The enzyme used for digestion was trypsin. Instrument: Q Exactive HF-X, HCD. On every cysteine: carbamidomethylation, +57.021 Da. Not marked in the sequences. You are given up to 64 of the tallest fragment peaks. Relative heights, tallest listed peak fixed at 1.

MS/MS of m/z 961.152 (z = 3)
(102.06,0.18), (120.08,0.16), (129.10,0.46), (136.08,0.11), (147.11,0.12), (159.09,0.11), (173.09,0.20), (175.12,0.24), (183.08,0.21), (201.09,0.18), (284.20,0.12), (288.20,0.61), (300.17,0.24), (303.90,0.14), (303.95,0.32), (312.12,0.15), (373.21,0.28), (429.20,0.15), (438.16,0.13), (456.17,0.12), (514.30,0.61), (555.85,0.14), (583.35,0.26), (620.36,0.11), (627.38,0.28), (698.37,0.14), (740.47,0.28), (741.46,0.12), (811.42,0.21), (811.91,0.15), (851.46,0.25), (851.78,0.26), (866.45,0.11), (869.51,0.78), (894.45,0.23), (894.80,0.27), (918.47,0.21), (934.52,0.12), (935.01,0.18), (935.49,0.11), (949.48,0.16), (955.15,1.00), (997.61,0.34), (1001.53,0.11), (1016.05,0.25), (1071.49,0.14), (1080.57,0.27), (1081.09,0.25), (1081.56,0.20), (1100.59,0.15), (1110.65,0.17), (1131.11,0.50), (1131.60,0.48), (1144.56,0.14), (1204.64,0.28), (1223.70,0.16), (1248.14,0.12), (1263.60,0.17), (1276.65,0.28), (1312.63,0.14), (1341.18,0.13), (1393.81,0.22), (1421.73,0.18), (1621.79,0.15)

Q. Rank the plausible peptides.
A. EAEGSFTEYEKEIEELKELLPEIR
Posterior probability: 99%

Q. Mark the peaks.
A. a1 at 102.06 | F immonium at 120.08 | Y immonium at 136.08 | a2 at 173.09 | y1 at 175.12 | b2-H2O at 183.08 | b2 at 201.09 | y2 at 288.20 | b3-H2O at 312.12 | b5-H2O at 456.17 | y4 at 514.30 | y9^2+ at 555.85 | y10^2+ at 620.36 | y5 at 627.38 | y6 at 740.47 | y7 at 869.51 | y22^3+ at 894.45 | y15^2+ at 934.52 | prec-H2O^3+ at 955.15 | y8 at 997.61 | y16^2+ at 1016.05 | b18^2+ at 1071.49 | y17^2+ at 1080.57 | y18^2+ at 1131.11 | y19^2+ at 1204.64 | y20^2+ at 1248.14 | y21^2+ at 1276.65 | y22^2+ at 1341.18